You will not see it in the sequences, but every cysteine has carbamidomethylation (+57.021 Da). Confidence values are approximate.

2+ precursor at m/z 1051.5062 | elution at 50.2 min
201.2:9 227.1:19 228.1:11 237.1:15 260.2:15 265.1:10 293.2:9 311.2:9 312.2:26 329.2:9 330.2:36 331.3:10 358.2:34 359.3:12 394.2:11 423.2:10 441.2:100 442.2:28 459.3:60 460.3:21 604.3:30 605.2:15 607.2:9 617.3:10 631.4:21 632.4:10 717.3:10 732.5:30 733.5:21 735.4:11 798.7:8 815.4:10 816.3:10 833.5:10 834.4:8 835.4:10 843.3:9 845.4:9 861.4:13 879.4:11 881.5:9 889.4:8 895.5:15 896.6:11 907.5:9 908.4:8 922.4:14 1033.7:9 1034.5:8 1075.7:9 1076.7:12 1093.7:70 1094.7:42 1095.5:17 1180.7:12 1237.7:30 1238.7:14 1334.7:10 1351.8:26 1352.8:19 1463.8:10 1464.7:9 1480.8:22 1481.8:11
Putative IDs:
* [Acetyl]-SDITYENGSPTYTGNTVLK (prob. 0.99)
Mods: acetylation on the N-terminus
Chemical formula: C91H140N22O35
Calculated monoisotopic mass: 2100.9851 Da
Error: +6.0 ppm
Bond coverage: 13 of 18
Precursor neutral mass: 2100.998 Da
Residues whose order the peaks leave open: S1-I3, P10-T11, G14-N15, L18-K19
Explained peaks: 260.2 [y2]; 359.3 [y3]; 460.3 [y4]; 631.4 [y6]; 732.5 [y7]; 895.5 [y8]; 1093.7 [y10]; 1180.7 [y11]; 1237.7 [y12]; 1351.8 [y13]; 1480.8 [y14]; 358.2 [b3]; 459.3 [b4]; 922.4 [b8]; 1075.7 [y10-H2O]; 227.1 [b2-H2O]; 441.2 [b4-H2O]; 604.3 [b5-H2O]; 330.2 [a3]; 442.2 [b4-H2O M+1]; 605.2 [b5-H2O M+1]; 632.4 [y6 M+1]; 896.6 [y8 M+1]; 1094.7 [y10 M+1]; 1238.7 [y12 M+1]; 1352.8 [y13 M+1]; 1481.8 [y14 M+1]

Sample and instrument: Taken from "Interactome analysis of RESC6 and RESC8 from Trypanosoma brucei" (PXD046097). The sample was obtained from Trypanosoma brucei. Sample conditions: strain: procyclic form 29-13; material: mitochondrial extract; extract: streptavidin pulldown of biotinylated proteins; genotype: RESC8-TurboID, RESC14 RNAi. Digestion: trypsin. The measurements used Orbitrap Fusion Lumos as the mass spectrometer and HCD for fragmentation. Low-resolution MS/MS; allow 0.5 m/z on fragment masses.